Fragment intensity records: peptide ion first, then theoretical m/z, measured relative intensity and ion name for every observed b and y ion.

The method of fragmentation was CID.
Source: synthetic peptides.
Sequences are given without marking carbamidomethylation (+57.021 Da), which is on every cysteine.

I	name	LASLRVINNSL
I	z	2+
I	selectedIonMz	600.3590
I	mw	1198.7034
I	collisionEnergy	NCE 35
peak_mz,RelativeIntensity (%),assignment
185.13,4,b2
219.13,7,y2
333.18,7,y3
434.27,4,b8²⁺
447.22,39,y4
491.30,14,b9²⁺
508.30,11,y9²⁺
534.81,61,b10²⁺
541.35,18,b5
543.82,18,y10²⁺
560.30,18,y5
640.41,21,b6
659.37,7,y6
753.50,100,b7
815.47,11,y7
867.54,29,b8
928.56,4,y8
981.58,21,b9
1015.59,14,y9
1086.63,4,y10
//

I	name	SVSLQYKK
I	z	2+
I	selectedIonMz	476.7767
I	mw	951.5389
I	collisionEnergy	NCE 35
peak_mz,RelativeIntensity (%),assignment
147.11,3,y1
187.11,16,b2
274.14,6,b3
275.21,3,y2
383.73,49,y6²⁺
387.22,1,b4
433.26,7,y7²⁺
438.27,8,y3
515.28,2,b5
566.33,12,y4
678.35,4,b6
679.41,12,y5
766.45,100,y6
806.44,4,b7
//

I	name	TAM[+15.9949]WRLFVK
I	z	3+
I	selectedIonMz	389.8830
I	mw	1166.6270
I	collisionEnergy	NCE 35
peak_mz,RelativeIntensity (%),assignment
147.11,2,y1
173.09,11,b2
320.13,1,b3
331.66,7,b5²⁺
424.76,33,y6²⁺
461.73,3,b7²⁺
498.28,100,y7²⁺
506.33,4,y4
511.27,3,b8²⁺
533.80,44,y8²⁺
//

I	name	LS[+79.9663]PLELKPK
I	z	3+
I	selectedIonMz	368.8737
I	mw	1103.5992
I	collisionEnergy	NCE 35
peak_mz,RelativeIntensity (%),assignment
147.11,3,y1
243.18,57,y4²⁺
244.17,11,y2
281.09,23,b2
307.70,12,y5²⁺
372.26,1,y3
412.77,100,y7²⁺
485.34,10,y4
491.23,7,b4
496.26,18,y8²⁺
614.39,6,y5
620.27,8,b5
727.47,2,y6
//

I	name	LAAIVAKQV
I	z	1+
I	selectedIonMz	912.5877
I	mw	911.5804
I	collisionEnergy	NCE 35
peak_mz,RelativeIntensity (%),assignment
369.25,6,b4
374.24,9,y3
445.28,12,y4
468.32,19,b5
539.36,34,b6
544.35,8,y5
657.43,3,y6
667.45,24,b7
728.47,8,y7
795.51,100,b8
//

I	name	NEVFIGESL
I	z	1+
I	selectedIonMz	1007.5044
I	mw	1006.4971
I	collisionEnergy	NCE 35
peak_mz,RelativeIntensity (%),assignment
343.16,19,b3
405.20,2,y4
490.23,32,b4
518.28,41,y5
603.31,66,b5
660.34,14,b6
665.35,69,y6
764.42,20,y7
789.38,100,b7
876.41,92,b8
893.46,2,y8
//

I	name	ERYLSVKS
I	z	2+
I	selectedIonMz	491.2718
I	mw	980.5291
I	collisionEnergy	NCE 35
peak_mz,RelativeIntensity (%),assignment
234.14,9,y2
286.15,2,b2
333.21,2,y3
420.25,4,y4
426.75,21,y7²⁺
438.75,6,b7²⁺
449.21,1,b3
562.30,8,b4
649.33,10,b5
696.39,1,y6
748.40,100,b6
876.49,4,b7
//

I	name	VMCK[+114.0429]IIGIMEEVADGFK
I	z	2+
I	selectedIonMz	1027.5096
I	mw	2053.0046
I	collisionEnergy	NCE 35
peak_mz,RelativeIntensity (%),assignment
351.20,7,y3
391.15,5,b3
447.71,1,y8²⁺
466.23,7,y4
515.28,2,b8²⁺
537.27,9,y5
598.29,2,y11²⁺
633.28,9,b4
636.34,10,y6
654.83,2,y12²⁺
709.85,1,b11²⁺
746.37,28,b5
759.38,1,b12²⁺
765.38,11,y7
832.44,6,y14²⁺
852.41,2,b14²⁺
859.45,50,b6
894.42,17,y8
912.46,30,y15²⁺
916.47,14,b7
954.46,5,b16²⁺
977.98,7,y16²⁺
1138.54,11,y10
1160.60,7,b9
1195.57,100,y11
1289.64,4,b10
1308.65,55,y12
1418.68,7,b11
1421.73,18,y13
1517.75,7,b12
1588.79,2,b13
1663.87,2,y14
1703.82,10,b14
1823.90,1,y15
//

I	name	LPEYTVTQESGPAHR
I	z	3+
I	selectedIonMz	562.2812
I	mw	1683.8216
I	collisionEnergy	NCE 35
peak_mz,RelativeIntensity (%),assignment
211.14,10,b2
240.64,10,y4²⁺
269.15,3,y5²⁺
312.18,17,y2
340.19,7,b3
383.21,7,y3
441.21,3,y8²⁺
480.27,37,y4
491.74,33,y9²⁺
503.25,7,b4
537.29,30,y5
541.27,17,y10²⁺
591.80,23,y11²⁺
604.30,3,b5
624.32,30,y6
673.33,47,y12²⁺
703.37,20,b6
737.85,100,y13²⁺
753.36,20,y7
755.86,7,b14²⁺
786.38,87,y14²⁺
804.41,7,b7
932.47,10,b8
1061.52,3,b9
//

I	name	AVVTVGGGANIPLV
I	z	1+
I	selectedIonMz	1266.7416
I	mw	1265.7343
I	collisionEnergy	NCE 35
peak_mz,RelativeIntensity (%),assignment
470.30,4,b5
712.40,2,b9
797.45,2,y9
826.44,6,b10
939.53,100,b11
997.57,2,y11
1096.64,1,y12
1149.66,6,b13
//

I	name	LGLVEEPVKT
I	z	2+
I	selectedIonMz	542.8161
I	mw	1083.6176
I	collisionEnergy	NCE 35
peak_mz,RelativeIntensity (%),assignment
171.11,9,b2
248.16,31,y2
284.20,41,b3
351.69,3,y6²⁺
383.27,29,b4
401.22,4,y7²⁺
444.28,40,y4
457.76,34,y8²⁺
483.29,13,b9²⁺
486.27,17,y9²⁺
512.31,32,b5
573.32,23,y5
641.35,28,b6
702.37,100,y6
738.40,3,b7
801.44,62,y7
837.47,69,b8
914.52,18,y8
965.57,16,b9
971.54,13,y9
//

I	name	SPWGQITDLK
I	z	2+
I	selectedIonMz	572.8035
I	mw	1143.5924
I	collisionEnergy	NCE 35
peak_mz,RelativeIntensity (%),assignment
185.09,7,b2
260.20,67,y2
295.18,1,y5²⁺
371.17,24,b3
375.22,17,y3
428.19,8,b4
476.27,26,y4
480.76,87,y8²⁺
529.29,65,y9²⁺
556.25,12,b5
589.36,25,y5
669.34,14,b6
717.41,19,y6
770.38,8,b7
774.44,100,y7
885.41,95,b8
960.51,58,y8
998.49,10,b9
//

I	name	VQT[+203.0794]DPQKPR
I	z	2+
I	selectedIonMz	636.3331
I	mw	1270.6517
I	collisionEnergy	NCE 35
peak_mz,RelativeIntensity (%),assignment
228.13,18,b2
272.17,13,y2
313.19,1,y5²⁺
400.27,5,y3
522.77,7,y7²⁺
528.33,2,y4
532.26,2,b3
586.80,5,y8²⁺
625.38,100,y5
647.29,1,b4
740.40,10,y6
744.34,1,b5
1000.49,5,b7
1044.53,9,y7
//

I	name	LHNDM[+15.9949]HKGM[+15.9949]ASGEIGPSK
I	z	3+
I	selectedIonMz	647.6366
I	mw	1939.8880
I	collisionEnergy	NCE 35
peak_mz,RelativeIntensity (%),assignment
234.14,8,y2
251.15,32,b2
331.20,2,y3
365.19,4,b3
388.22,10,y4
446.71,14,b7²⁺
475.22,4,b8²⁺
480.22,12,b4
501.30,14,y5
548.74,4,b9²⁺
584.26,6,b10²⁺
589.30,6,y12²⁺
630.35,18,y6
657.83,4,y13²⁺
687.37,4,y7
720.80,10,b13²⁺
731.34,16,y14²⁺
764.31,8,b6
774.40,8,y8
777.35,2,b14²⁺
788.86,8,y15²⁺
805.86,10,b15²⁺
845.88,100,y16²⁺
897.90,4,b17²⁺
1049.49,14,y11
//